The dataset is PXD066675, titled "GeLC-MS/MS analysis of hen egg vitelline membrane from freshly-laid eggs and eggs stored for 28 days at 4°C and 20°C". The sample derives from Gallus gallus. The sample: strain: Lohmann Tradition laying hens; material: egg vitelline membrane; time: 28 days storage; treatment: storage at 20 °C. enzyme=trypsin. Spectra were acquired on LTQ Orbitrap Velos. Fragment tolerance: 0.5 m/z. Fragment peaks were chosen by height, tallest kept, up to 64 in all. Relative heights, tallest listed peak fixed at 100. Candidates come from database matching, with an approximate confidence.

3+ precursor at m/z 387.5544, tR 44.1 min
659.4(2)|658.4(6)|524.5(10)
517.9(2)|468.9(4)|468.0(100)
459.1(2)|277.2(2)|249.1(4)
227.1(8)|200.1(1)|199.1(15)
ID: LIYITC(cam)HLK [moderate]; else LLYITC(cam)HLK [very weak]
Ion assignments (best match): 468.0 [y(7)^2], 199.1 [a(2) or y(3)^2], 524.5 [y(8)^2], 227.1 [b(2)], 658.4 [y(5)], 659.4 [y(5) isotope]